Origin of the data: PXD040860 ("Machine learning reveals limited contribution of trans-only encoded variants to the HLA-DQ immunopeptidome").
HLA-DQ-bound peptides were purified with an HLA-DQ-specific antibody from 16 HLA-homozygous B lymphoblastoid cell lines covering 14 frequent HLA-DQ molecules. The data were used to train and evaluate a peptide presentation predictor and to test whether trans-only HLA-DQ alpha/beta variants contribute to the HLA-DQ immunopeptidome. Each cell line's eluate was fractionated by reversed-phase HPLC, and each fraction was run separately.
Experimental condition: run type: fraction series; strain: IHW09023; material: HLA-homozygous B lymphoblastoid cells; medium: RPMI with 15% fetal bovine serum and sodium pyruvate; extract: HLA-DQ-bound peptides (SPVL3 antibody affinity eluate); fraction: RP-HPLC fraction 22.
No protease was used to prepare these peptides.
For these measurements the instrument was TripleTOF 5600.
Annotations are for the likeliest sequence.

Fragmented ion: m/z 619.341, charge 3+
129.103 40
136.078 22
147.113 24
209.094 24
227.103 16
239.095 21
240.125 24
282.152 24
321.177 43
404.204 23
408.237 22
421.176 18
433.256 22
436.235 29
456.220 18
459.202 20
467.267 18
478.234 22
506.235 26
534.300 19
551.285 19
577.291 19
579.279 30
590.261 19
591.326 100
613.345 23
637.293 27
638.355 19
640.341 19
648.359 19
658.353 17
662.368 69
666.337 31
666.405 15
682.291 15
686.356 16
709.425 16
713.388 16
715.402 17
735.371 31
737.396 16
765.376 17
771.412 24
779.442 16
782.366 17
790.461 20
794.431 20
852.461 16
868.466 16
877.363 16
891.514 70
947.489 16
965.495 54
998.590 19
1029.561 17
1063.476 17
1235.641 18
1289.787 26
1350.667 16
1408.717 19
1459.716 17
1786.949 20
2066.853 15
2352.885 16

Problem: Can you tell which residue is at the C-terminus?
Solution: Lysine, K.

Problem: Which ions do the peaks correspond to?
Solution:
147.113  y1+
321.177  y3+
662.368  y6+
790.461  y7+
891.514  y8+
709.425  y13++
209.094  b2+
666.337  b6+
779.442  b7+
965.495  b9+
129.103  y1-H2O+
421.176  b4-H2O+
648.359  b6-H2O+
947.489  b9-H2O+
282.152  a3+
638.355  a6+
613.345  precursor-H2O+++

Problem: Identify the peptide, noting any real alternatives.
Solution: [-17.0265]-QPTEKVLADTKELVSSK, almost certain

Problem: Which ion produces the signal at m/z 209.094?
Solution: m/z: 209.094 | Ion: b2+ | Description: the first 2 residues (QP), charge 1+

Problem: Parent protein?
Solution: Perilipin-3 (PLIN3, O60664), residues 112 to 128.